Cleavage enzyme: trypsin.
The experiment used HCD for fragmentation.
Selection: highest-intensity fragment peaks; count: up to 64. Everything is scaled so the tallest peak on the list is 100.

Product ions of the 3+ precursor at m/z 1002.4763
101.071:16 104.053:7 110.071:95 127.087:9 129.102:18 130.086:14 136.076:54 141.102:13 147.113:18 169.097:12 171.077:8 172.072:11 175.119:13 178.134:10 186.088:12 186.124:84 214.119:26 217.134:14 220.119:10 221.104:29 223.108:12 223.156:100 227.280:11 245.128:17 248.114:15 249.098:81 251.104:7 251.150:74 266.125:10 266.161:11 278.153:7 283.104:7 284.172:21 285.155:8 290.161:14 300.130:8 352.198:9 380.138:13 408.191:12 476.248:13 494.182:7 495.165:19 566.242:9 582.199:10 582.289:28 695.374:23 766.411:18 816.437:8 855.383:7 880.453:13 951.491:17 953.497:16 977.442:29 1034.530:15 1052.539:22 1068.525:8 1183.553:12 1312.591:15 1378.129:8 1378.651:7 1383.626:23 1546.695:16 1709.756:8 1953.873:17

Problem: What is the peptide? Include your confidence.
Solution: HITTEIANATPFYYAEDDHQQYLHK (confidence 99%)

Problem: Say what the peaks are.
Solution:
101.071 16 imm. Q
104.053 7 none
110.071 95 imm. H
127.087 9 none
129.102 18 y1-H2O+
130.086 14 y1-NH3+
136.076 54 imm. Y
141.102 13 none
147.113 18 y1+
169.097 12 none
171.077 8 none
172.072 11 none
175.119 13 none
178.134 10 none
186.088 12 int(AN)
186.124 84 none
214.119 26 none
217.134 14 int(PF-CO)
220.119 10 none
221.104 29 none
223.108 12 none
223.156 100 a2+
227.280 11 none
245.128 17 int(PF)
248.114 15 none
249.098 81 none
251.104 7 none
251.150 74 b2+
266.125 10 int(HQ)
266.161 11 y2-H2O+
278.153 7 none
283.104 7 none
284.172 21 y2+
285.155 8 none
290.161 14 none
300.130 8 none
352.198 9 b3+
380.138 13 none
408.191 12 int(PFY)
476.248 13 b9++
494.182 7 none
495.165 19 none
566.242 9 none
582.199 10 none
582.289 28 b5+
695.374 23 b6+
766.411 18 b7+
816.437 8 y6+
855.383 7 y13++
880.453 13 b8+
951.491 17 b9+
953.497 16 y7+
977.442 29 y15++
1034.530 15 b10-H2O+
1052.539 22 b10+
1068.525 8 y8+
1183.553 12 y9+
1312.591 15 y10+
1378.129 8 y23++
1378.651 7 none
1383.626 23 y11+
1546.695 16 y12+
1709.756 8 y13+
1953.873 17 y15+

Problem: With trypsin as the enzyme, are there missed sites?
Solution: There are none.